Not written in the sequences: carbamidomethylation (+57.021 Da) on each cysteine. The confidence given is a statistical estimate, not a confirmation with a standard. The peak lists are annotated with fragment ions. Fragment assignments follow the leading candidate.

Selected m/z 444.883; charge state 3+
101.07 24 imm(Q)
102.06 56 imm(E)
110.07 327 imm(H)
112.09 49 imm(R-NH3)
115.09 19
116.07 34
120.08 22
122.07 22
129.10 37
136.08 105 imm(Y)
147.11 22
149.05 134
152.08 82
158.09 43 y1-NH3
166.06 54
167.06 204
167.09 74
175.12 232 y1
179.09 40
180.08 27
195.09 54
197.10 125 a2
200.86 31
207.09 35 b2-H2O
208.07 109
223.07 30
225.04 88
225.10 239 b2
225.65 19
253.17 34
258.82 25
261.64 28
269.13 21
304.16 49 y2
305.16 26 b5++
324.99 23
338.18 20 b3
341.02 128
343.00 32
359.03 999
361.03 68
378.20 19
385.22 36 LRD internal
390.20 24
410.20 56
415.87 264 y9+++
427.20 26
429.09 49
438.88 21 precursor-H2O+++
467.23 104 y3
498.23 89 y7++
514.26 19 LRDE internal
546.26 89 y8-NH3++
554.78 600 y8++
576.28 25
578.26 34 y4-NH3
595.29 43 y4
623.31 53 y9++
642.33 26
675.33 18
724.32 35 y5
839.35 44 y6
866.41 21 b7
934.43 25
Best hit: SHLRDEQYER - near certain
Modifications: none
Elemental formula: C55H85N19O20
Theoretical neutral mass: 1331.6218 Da
Intensity explained: 51%
Backbone bonds with an ion: 9 of 9
Protein: Uncharacterized protein (NUO4, Q5A785)
Neutral mass: 1331.627 Da
Order taken from the database: none

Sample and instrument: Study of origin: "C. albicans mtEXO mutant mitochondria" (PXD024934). Biological source: Candida albicans. Sample conditions: material: isolated mitochondria; extract: FASP trypsin digest. The proteins had been digested by trypsin. Acquisition details: instrument LTQ Orbitrap Elite, fragmentation HCD.